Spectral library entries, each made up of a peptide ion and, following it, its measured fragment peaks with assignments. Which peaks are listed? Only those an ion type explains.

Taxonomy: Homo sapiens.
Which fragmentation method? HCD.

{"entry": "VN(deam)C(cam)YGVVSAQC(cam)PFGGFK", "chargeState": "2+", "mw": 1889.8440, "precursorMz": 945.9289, "ms2": [[101.071,21,"immonium Q"],[120.081,40,"immonium F"],[129.102,55,"y1-H2O"],[130.087,23,"y1-NH3"],[133.043,26,"immonium C(cam)"],[136.076,100,"immonium Y"],[147.113,33,"y1"],[157.097,6,"internal GV"],[159.077,5,"internal SA"],[200.103,6,"internal AQ"],[215.102,6,"b2"],[248.070,25,"internal N(deam)C(cam)-CO"],[258.144,5,"internal VSA"],[276.065,38,"internal N(deam)C(cam)"],[294.180,6,"y2"],[320.161,14,"internal YGV"],[347.138,13,"a3"],[359.172,5,"internal PFGG"],[375.132,34,"b3"],[381.123,5,"internal C(cam)YG"],[408.224,27,"y4"],[439.127,17,"internal N(deam)C(cam)Y"],[496.149,18,"internal N(deam)C(cam)YG"],[567.224,31,"a5"],[595.216,39,"b5"],[652.346,87,"y6"],[666.287,23,"a6"],[694.288,30,"b6"],[812.375,37,"y7"],[923.404,12,"y8-NH3"],[940.422,16,"y8"],[1011.463,25,"y9"],[1098.504,77,"y10"],[1197.574,71,"y11"],[1296.624,19,"y12"],[1353.671,37,"y13"],[1516.709,16,"y14"]]}
Estimated probability: 99%

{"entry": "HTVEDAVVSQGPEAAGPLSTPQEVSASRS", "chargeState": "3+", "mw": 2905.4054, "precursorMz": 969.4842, "ms2": [[110.072,7,"immonium H"],[127.088,8,"internal GP-CO"],[155.082,13,"internal GP"],[183.150,11,"internal PL-CO"],[211.146,9,"internal PL"],[216.100,5,"internal SQ"],[226.120,10,"internal PQ"],[227.104,14,"internal PE"],[239.116,7,"b2"],[262.153,7,"y2"],[268.169,6,"internal GPL"],[284.127,13,"internal GPE"],[298.143,11,"internal PEA"],[298.177,4,"internal PLS"],[349.186,11,"y3"],[355.165,13,"internal PQE"],[355.200,3,"internal GPLS"],[420.225,13,"y4"],[426.205,7,"internal PEAAG"],[454.233,3,"internal PQEV"],[467.227,6,"b4"],[480.743,20,"y9²⁺"],[507.256,47,"y5"],[562.279,8,"b11²⁺"],[582.262,7,"b5"],[606.327,14,"y6"],[635.286,8,"b6-H2O"],[653.294,22,"b6"],[666.323,5,"b13-H2O²⁺"],[675.331,5,"b13²⁺"],[679.852,27,"y13²⁺"],[708.364,19,"y14²⁺"],[708.869,19,"y14²⁺ isotope"],[710.848,6,"b14²⁺"],[724.368,9,"a7"],[734.348,8,"b7-H2O"],[735.367,14,"y7"],[746.364,3,"b15²⁺"],[752.362,57,"b7"],[774.878,5,"b16²⁺"],[833.413,8,"b8-H2O"],[851.431,79,"b8"],[863.426,7,"y8"],[892.454,7,"y18²⁺"],[920.457,11,"b9-H2O"],[920.971,5,"y19²⁺"],[938.470,17,"b9"],[960.480,100,"y9"],[1048.514,19,"b10-H2O"],[1061.529,34,"y10"],[1066.531,24,"b10"],[1105.535,5,"b11-H2O"],[1123.547,28,"b11"],[1148.563,41,"y11"],[1154.591,5,"y24-NH3²⁺"],[1261.653,3,"y12"],[1349.643,6,"b13"],[1350.642,7,"b13 isotope"],[1358.702,46,"y13"],[1415.721,61,"y14"],[1420.687,13,"b14"],[1486.759,22,"y15"],[1491.716,30,"b15"],[1548.744,25,"b16"],[1557.798,5,"y16"],[1558.804,5,"y16 isotope"],[1758.865,5,"b18"]]}
Estimated probability: 99%

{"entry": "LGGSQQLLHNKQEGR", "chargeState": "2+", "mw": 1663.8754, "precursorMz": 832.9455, "ms2": [[101.072,3,"immonium Q"],[110.072,3,"immonium H"],[171.113,4,"b2"],[175.119,13,"y1"],[198.087,3,"internal SQ-H2O"],[216.097,2,"internal SQ"],[228.135,9,"b3"],[232.141,42,"y2"],[251.152,3,"internal LH"],[257.124,3,"internal QQ"],[315.167,4,"b4"],[330.139,3,"internal GGSQ"],[361.183,16,"y3"],[425.216,4,"b5-H2O"],[434.723,3,"y7²⁺"],[443.225,4,"b5"],[489.240,21,"y4"],[554.260,6,"b6-NH3"],[571.284,12,"b6"],[603.320,4,"y10-NH3²⁺"],[611.836,5,"y10²⁺"],[617.340,22,"y5"],[666.358,4,"b7-H2O"],[684.374,18,"b7"],[717.376,4,"b13²⁺"],[719.382,13,"y12²⁺"],[731.379,47,"y6"],[739.376,3,"y13-NH3²⁺"],[747.887,21,"y13²⁺"],[769.452,3,"a8"],[776.406,33,"y14²⁺"],[779.446,3,"b8-H2O"],[797.451,9,"b8"],[823.940,26,"precursor-H2O²⁺"],[824.435,67,"precursor-NH3²⁺"],[851.409,3,"y7-NH3"],[868.437,100,"y7"],[981.523,65,"y8"],[1048.559,12,"b10"],[1094.606,31,"y9"],[1176.644,9,"b11"],[1222.672,20,"y10"],[1287.688,4,"b12-NH3"],[1433.739,14,"b13"],[1490.764,5,"b14"]]}
Estimated probability: 99%

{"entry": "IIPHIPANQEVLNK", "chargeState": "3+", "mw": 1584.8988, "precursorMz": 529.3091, "ms2": [[110.072,12,"immonium H"],[129.103,18,"y1-H2O"],[130.087,4,"y1-NH3"],[147.114,8,"y1"],[199.181,100,"a2"],[227.176,19,"b2"],[243.145,3,"y2-H2O"],[244.131,7,"y2-NH3"],[261.157,23,"y2"],[283.141,8,"internal PAN"],[348.205,46,"internal IPH"],[356.704,3,"y6-H2O²⁺"],[357.214,4,"y3-NH3"],[374.242,19,"y3"],[411.200,6,"internal PANQ"],[433.293,3,"a4"],[461.288,8,"b4"],[473.310,20,"y4"],[498.264,3,"y9-NH3²⁺"],[506.780,3,"y9²⁺"],[516.295,9,"internal PHIPA"],[540.244,9,"internal PANQE"],[574.376,8,"b5"],[584.340,4,"y5-H2O"],[585.333,2,"y5-NH3"],[602.353,14,"y5"],[630.337,6,"internal PHIPAN"],[639.312,10,"internal PANQEV"],[680.378,6,"y12²⁺"],[712.400,3,"y6-H2O"],[713.388,9,"y6-NH3"],[730.409,6,"y6"],[742.465,3,"b7"],[827.428,3,"y7-NH3"],[844.460,5,"y7"],[915.490,3,"y8"],[994.535,3,"y9-H2O"],[995.519,22,"y9-NH3"],[1012.545,64,"y9"],[1108.602,3,"y10-NH3"],[1125.631,11,"y10"]]}
Estimated probability: 99%

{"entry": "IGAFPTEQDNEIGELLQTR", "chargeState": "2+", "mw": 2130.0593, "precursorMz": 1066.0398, "ms2": [[120.082,26,"immonium F"],[171.114,33,"b2"],[175.120,8,"y1"],[181.098,5,"internal PT-H2O"],[199.109,3,"internal PT"],[242.151,34,"b3"],[276.137,4,"internal GAF"],[276.168,13,"y2"],[300.158,3,"internal EIG"],[310.142,12,"internal PTE-H2O"],[328.153,4,"internal PTE"],[404.226,27,"y3"],[456.210,7,"internal PTEQ"],[517.310,30,"y4"],[571.238,12,"internal PTEQD"],[630.398,42,"y5"],[759.436,5,"y6"],[816.459,100,"y7"],[863.421,5,"y15-NH3²⁺"],[871.935,20,"y15²⁺"],[929.545,40,"y8"],[945.468,5,"y16²⁺"],[945.967,12,"y16²⁺ isotope"],[1058.586,23,"y9"],[1172.628,38,"y10"],[1287.654,23,"y11"],[1398.702,5,"y12-NH3"],[1415.729,14,"y12"],[1645.811,6,"y14"],[1742.859,18,"y15"]]}
Estimated probability: 99%

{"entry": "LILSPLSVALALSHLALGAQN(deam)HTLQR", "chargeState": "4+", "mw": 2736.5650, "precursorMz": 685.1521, "ms2": [[110.072,5,"immonium H"],[157.098,5,"internal SP-CO"],[157.134,2,"internal AL-CO"],[159.113,3,"internal SV-CO"],[173.129,7,"internal LS-CO"],[175.119,5,"y1"],[183.113,4,"internal LS-H2O"],[183.150,22,"internal PL-CO"],[185.093,6,"internal SP"],[185.129,3,"internal AL"],[187.108,3,"internal SV"],[199.181,100,"a2"],[201.124,18,"internal LS"],[211.145,15,"internal PL"],[227.176,65,"b2"],[258.145,3,"internal SVA"],[280.166,9,"internal LSP-H2O"],[296.198,2,"internal ILS-H2O"],[298.177,16,"internal LSP"],[314.208,3,"internal ILS"],[327.689,2,"y5²⁺"],[338.184,2,"internal LSH"],[340.260,8,"b3"],[369.251,2,"internal ALAL"],[385.207,4,"internal SPLS"],[397.245,5,"internal PLSV"],[411.262,2,"internal ILSP"],[416.260,2,"y3"],[427.293,5,"b4"],[468.283,5,"internal PLSVA"],[513.261,3,"y9²⁺"],[517.312,3,"y4"],[569.802,2,"y10²⁺"],[581.367,3,"internal PLSVAL"],[605.322,4,"y11²⁺"],[615.349,2,"y17³⁺"],[639.023,4,"y18³⁺"],[654.370,9,"y5"],[661.863,3,"y12²⁺"],[672.046,4,"y19³⁺"],[701.056,10,"y20³⁺"],[730.394,9,"y13²⁺"],[738.751,4,"y21³⁺"],[769.398,4,"y6"],[771.103,28,"y22³⁺"],[773.910,11,"y14²⁺"],[800.113,9,"y23³⁺"],[830.452,14,"y15²⁺"],[865.971,18,"y16²⁺"],[897.456,5,"y7"],[922.513,19,"y17²⁺"],[949.521,2,"y18-NH3²⁺"],[958.031,34,"y18²⁺"],[968.492,4,"y8"],[1007.567,13,"y19²⁺"],[1025.514,14,"y9"],[1042.072,3,"y20-H2O²⁺"],[1042.577,4,"y20-NH3²⁺"],[1051.082,35,"y20²⁺"],[1107.624,9,"y21²⁺"],[1138.597,8,"y10"],[1156.151,6,"y22²⁺"],[1209.637,10,"y11"],[1322.722,5,"y12"]]}
Estimated probability: 98%